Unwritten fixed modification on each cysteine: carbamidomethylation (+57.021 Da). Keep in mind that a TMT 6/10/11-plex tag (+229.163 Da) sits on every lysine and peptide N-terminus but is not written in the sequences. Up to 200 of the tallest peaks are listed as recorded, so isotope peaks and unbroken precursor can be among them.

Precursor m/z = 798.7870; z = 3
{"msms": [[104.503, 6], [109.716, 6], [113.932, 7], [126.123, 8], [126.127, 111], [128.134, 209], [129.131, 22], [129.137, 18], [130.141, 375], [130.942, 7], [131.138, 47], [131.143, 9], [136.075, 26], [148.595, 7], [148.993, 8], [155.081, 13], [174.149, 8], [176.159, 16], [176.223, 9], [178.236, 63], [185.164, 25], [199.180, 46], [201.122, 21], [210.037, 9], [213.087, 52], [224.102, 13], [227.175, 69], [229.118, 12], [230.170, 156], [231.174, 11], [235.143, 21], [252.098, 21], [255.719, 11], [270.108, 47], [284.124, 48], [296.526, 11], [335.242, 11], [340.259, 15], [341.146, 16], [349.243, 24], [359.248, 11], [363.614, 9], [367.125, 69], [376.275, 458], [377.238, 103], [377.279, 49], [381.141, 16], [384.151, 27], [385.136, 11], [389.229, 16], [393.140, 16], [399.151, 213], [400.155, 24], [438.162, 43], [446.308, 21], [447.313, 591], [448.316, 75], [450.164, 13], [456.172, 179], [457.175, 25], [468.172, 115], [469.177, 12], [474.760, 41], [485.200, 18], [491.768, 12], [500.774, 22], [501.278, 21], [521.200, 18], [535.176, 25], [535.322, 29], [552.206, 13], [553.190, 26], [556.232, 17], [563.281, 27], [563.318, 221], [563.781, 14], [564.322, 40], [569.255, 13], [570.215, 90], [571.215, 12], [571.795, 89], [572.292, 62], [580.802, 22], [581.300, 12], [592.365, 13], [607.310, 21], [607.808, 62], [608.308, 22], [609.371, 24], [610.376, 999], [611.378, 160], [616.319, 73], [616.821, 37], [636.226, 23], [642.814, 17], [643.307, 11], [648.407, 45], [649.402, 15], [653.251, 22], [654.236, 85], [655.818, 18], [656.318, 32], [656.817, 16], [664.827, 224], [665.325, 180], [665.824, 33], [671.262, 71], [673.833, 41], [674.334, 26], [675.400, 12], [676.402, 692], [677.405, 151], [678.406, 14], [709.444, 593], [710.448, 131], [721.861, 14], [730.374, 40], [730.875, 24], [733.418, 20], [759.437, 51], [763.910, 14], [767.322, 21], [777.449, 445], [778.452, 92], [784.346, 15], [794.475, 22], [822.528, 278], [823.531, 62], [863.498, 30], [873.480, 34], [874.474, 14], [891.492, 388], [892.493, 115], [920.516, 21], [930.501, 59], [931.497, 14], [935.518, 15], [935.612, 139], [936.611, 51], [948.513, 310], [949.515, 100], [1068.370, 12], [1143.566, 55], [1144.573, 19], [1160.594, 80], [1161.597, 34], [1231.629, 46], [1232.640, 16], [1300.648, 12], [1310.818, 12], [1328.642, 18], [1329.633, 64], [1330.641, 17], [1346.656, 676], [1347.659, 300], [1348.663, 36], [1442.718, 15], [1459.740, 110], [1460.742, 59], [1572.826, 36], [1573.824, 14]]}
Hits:
  FWITNGPDADILLVYAK: secure
Mods: only the fixed ones
Elemental formula: C109[13C]8H178N22[15N]2O29
Share of listed intensity explained: 79%
Bonds covered: 16 of 16
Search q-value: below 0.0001
Species: Felis catus
Interpreted peaks: tag reporter 126.12 | tag reporter 126.13 | tag reporter 128.13 | tag reporter 129.13 | tag reporter 129.14 | tag reporter 130.14 | tag reporter 131.14 | tag reporter 131.14 | imm Y 136.08 | internal-GP 155.08 | internal-IL-CO 199.18 | internal-DI-CO 201.12 | internal-PD 213.09 | internal-IL 227.18 | internal-DI 229.12 | cleaved tag 230.17 | cleaved tag 13C 231.17 | internal-GPD 270.11 | internal-PDA 284.12 | internal-ILL 340.26 | internal-GPDA 341.15 | a_1 349.24 | y_1-NH3 359.25 | y_1 376.28 | b_1 377.24 | y_1 13C 377.28 | internal-NGPD 384.15 | internal-PDAD 399.15 | internal-PDAD 13C 400.16 | y_2 447.31 | y_2 13C 448.32 | a_2 535.32 | b_2 563.32 | b_2 13C 564.32 | y_3-H2O 592.37 | y_9-NH3(2+) 609.37 | y_3 610.38 | y_3 13C 611.38 | a_3 648.41 | y_10(2+) 675.40 | b_3 676.40 | b_3 13C 677.41 | b_3 13C2 678.41 | y_4 709.44 | y_4 13C 710.45 | b_4-H2O 759.44 | b_4 777.45 | b_4 13C 778.45 | y_5 822.53 | y_5 13C 823.53 | a_5 863.50 | b_5-H2O 873.48 | b_5 891.49 | b_5 13C 892.49 | a_6 920.52 | b_6-H2O 930.50 | b_6-H2O 13C 931.50 | y_6 935.61 | y_6 13C 936.61 | b_6 948.51 | b_6 13C 949.52 | b_8-NH3 1143.57 | b_8-NH3 13C 1144.57 | b_8 1160.59 | b_8 13C 1161.60 | b_9 1231.63 | b_9 13C 1232.64 | b_10-H2O 1328.64 | b_10-NH3 1329.63 | b_10-NH3 13C 1330.64 | b_10 1346.66 | b_10 13C 1347.66 | b_10 13C2 1348.66 | b_11-NH3 1442.72 | b_11 1459.74 | b_11 13C 1460.74 | b_12 1572.83 | b_12 13C 1573.82

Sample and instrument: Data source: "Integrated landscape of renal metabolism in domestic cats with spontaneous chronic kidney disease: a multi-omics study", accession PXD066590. Species sampled: Felis catus. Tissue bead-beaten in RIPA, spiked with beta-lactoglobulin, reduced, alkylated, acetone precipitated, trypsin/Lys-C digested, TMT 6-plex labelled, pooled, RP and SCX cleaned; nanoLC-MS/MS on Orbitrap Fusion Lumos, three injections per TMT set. Conditions of this sample: material: kidney medulla. Enzyme: trypsin. Analysis was carried out on Orbitrap Fusion Lumos.